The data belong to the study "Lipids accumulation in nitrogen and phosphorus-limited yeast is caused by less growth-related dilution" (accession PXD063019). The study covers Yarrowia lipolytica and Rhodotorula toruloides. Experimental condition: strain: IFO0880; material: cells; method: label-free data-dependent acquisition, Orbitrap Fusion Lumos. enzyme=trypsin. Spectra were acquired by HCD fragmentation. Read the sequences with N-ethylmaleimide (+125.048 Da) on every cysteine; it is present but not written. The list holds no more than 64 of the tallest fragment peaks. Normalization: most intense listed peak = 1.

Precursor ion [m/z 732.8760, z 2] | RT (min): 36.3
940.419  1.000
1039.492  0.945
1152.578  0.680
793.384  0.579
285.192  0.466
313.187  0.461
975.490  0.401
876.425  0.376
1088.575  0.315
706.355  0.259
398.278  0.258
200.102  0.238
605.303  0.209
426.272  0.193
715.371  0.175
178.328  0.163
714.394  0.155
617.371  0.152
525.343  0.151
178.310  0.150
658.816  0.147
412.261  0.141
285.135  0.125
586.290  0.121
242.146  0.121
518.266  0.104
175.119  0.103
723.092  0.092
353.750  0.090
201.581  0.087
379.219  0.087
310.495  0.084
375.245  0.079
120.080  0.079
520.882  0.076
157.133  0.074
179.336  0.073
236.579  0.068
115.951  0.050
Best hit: AGAILVM[Oxidation]STSGNTAR, probability 99%
PTMs: oxidation on M7 | Formula: C59H105N19O22S | Theoretical neutral mass: 1463.7402 Da | Precursor error: -1.9 ppm | Intensity explained: 74% | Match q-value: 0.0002 | Neutral mass: 1463.737 Da
Fragment assignments:
y(1): 175.119
y(5): 518.266
y(6): 605.303
y(7): 706.355
y(8): 793.384
y(9): 940.419
y(10): 1039.492
y(11): 1152.578
b(3): 200.102
b(4): 313.187
b(5): 426.272
b(6): 525.343
y(9)-CH4SO: 876.425
y(10)-CH4SO: 975.490
y(11)-CH4SO: 1088.575
a(4): 285.192
a(5): 398.278